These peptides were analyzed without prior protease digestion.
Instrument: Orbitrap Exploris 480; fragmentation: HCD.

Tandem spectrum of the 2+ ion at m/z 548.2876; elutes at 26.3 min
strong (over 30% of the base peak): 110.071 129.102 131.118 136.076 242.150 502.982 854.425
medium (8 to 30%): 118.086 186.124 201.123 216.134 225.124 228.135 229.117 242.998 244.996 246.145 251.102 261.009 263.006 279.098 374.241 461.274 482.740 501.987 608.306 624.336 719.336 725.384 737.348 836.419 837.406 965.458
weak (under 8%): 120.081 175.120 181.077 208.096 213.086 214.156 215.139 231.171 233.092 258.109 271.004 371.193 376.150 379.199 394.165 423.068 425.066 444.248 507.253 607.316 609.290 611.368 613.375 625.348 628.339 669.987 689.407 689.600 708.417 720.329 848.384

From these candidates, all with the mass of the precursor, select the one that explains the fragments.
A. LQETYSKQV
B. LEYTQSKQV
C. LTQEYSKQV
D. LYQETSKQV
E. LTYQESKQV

(A)
Compare the matched b and y ions: 9 for A, 5 for B, 6 for C, 4 for D and 5 for E.

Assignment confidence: 0.99
Explained peaks:
y1	118.086
y2	246.145
y3	374.241
y4	461.274
y5	624.336
y6	725.384
y7	854.425
b2	242.150
b3	371.193
y2-H2O	228.135
y2-NH3	229.117
y4-NH3	444.248
y7-H2O	836.419
y7-NH3	837.406
y8-NH3	965.458
y8-H2O++	482.740
b2-NH3	225.124
a2	214.156
YSK internal	379.199
YSKQ internal	507.253
imm(Y)	136.076